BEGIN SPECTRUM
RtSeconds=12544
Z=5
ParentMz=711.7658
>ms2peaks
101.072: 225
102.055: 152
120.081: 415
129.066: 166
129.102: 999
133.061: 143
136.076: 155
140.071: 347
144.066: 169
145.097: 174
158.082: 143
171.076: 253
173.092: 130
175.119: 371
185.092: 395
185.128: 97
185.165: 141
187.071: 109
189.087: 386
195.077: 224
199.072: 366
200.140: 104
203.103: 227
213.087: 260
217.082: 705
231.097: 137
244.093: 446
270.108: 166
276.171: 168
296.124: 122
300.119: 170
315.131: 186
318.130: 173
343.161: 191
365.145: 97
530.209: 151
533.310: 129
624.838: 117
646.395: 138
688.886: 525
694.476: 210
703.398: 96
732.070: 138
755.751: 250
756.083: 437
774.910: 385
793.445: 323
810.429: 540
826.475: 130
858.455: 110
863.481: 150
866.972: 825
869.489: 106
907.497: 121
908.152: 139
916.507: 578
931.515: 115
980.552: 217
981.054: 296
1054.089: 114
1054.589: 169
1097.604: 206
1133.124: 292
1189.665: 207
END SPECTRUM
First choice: ETTDTDTADQVIASFKVLAGDKNFITAEELRR
Reliability: very likely, 90%
Chemical formula: C153H248N42O55
Calculated mass: 3553.7900 Da
Precursor error: +0.7 ppm
Intensity explained: 71%
Backbone bonds with an ion: 15 of 31
Taxon: Homo sapiens
Ions assigned:
imm Q 101.07
a1 102.06
imm F 120.08
internal AG 129.07
internal TA-CO 145.10
internal TA 173.09
y1 175.12
internal IA 185.13
internal AD 187.07
internal TD-CO 189.09
internal TD-H2O 199.07
a2 203.10
b2-H2O 213.09
internal TD 217.08
b2 231.10
internal DQ 244.09
internal FK 276.17
internal TTD-H2O 300.12
internal ADQ 315.13
internal TTD 318.13
internal DQV 343.16
b5-H2O 530.21
y10^2 624.84
y11^2 688.89
y19^3 732.07
y20^3 755.75
y20^3 M+1 756.08
y13^2 774.91
y21^3 793.45
y14^2 810.43
y22^3 826.48
y15-NH3^2 858.46
y15^2 866.97
y24^3 907.50
y16^2 916.51
y17^2 980.55
y17^2 M+1 981.05
y18^2 1054.09
y18^2 M+1 1054.59
y19^2 1097.60
y20^2 1133.12
y21^2 1189.67

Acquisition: Sample: Homo sapiens. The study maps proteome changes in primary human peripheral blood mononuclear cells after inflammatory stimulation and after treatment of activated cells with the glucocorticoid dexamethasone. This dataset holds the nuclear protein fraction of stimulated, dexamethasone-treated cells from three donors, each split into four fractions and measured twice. Sample conditions: material: peripheral blood mononuclear cells; treatment: inflammatory stimulation plus dexamethasone; extract: nuclear proteins; method: Q Exactive LC-MS/MS. Cleaved with trypsin. Fragmentation used: HCD.